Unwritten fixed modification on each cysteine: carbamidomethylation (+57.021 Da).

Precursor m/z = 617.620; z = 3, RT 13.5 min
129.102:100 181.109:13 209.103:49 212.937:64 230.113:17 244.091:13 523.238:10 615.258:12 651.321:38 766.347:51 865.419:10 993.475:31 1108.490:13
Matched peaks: 523.238 [y4], 651.321 [y5 +K], 766.347 [y6 +D], 865.419 [y7 +V], 993.475 [y8 +Q], 1108.490 [y9 +D], 209.103 [b2 +HA], 615.258 [b5 +DQY], 181.109 [a2], 244.091 [int(DQ)]
Matches:
* HADQYKDQVDKM(diox)NAR 80%
Measured neutral mass: 1849.838 Da

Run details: Species: Dreissena polymorpha. The sample was digested using trypsin. Tandem mass spectra were obtained on Q Exactive.